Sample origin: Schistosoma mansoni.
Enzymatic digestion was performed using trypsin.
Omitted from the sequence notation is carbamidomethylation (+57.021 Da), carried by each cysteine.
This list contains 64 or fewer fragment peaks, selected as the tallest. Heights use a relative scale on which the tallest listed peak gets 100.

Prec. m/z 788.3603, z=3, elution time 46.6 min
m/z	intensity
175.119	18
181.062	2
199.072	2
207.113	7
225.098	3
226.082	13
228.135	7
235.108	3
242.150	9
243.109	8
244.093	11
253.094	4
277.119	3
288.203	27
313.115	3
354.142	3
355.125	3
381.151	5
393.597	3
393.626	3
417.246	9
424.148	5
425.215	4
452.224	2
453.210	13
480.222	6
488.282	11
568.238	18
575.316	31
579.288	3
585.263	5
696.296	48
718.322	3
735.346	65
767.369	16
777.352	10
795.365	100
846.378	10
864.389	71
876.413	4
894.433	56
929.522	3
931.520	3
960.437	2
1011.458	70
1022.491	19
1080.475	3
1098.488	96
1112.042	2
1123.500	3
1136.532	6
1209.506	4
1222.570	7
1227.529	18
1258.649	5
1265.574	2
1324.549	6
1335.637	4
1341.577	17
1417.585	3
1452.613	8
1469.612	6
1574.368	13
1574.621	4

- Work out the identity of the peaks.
  y(1)+ (175.119); y(2)+ (288.203); y(3)+ (417.246); y(4)+ (488.282); y(5)+ (575.316); y(6)+ (735.346); y(7)+ (864.389); y(8)+ (1011.458); y(9)+ (1098.488); y(10)+ (1227.529); y(11)+ (1341.577); b(4)+ (453.210); b(5)+ (568.238); b(6)+ (696.296); b(7)+ (795.365); b(8)+ (894.433); b(9)+ (1022.491); b(10)+ (1136.532); b(11)+ (1265.574); y(6)-NH3+ (718.322); y(7)-H2O+ (846.378); y(9)-H2O+ (1080.475); y(11)-NH3+ (1324.549); y(12)-NH3+ (1452.613); b(7)-H2O+ (777.352); a(4)+ (425.215); a(7)+ (767.369); internal SF-CO (207.113); internal HD-CO (225.098); internal QV (228.135); internal SF (235.108); internal QN (243.109); internal DQ (244.093); internal HD (253.094); internal FE (277.119); internal HDQ (381.151); internal HDQV (480.222)

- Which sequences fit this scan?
  1) DSIHDQVVQNESFECSAELR (99%)